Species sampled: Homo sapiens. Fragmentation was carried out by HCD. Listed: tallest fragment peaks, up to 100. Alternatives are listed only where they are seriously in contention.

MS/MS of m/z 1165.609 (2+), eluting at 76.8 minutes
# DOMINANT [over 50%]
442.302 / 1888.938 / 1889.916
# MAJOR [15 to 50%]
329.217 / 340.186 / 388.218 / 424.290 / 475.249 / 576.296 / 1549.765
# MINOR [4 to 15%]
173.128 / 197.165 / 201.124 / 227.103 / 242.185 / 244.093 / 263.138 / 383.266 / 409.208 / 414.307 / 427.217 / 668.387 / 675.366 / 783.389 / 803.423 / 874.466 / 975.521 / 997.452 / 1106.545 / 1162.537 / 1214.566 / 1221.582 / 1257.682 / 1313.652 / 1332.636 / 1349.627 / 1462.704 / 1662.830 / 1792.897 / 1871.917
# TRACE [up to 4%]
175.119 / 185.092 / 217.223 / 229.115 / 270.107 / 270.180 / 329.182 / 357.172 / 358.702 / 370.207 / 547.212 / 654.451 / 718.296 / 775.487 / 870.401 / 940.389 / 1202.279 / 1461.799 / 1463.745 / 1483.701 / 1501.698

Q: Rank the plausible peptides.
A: SLKIPEISIQDMTAQVTSPSGK 99%

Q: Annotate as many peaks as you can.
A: 388.218 y4; 475.249 y5 +S; 576.296 y6 +T; 675.366 y7 +V; 803.423 y8 +Q; 874.466 y9 +A; 975.521 y10 +T; 1106.545 y11 +M; 1221.582 y12 +D; 1349.627 y13 +Q; 1462.704 y14 +I; 1549.765 y15 +S; 1662.830 y16 +I; 1888.938 y18 +PE; 201.124 b2 +SL; 329.217 b3 +K; 442.302 b4 +I; 668.387 b6 +PE; 370.207 y4-H2O; 1871.917 y18-NH3; 424.290 b4-H2O; 173.128 a2; 414.307 a4; 185.092 int SP; 227.103 int PE; 242.185 int LK; 244.093 int QD; 329.182 int SIQ; 340.186 int IPE; 427.217 int PEIS

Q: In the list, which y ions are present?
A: y4, y5, y6, y7, y8, y9, y10, y11, y12, y13, y14, y15, y16 and y18.

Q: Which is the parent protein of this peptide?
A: Filamin-A (FLNA, P21333), residues 2163 to 2184.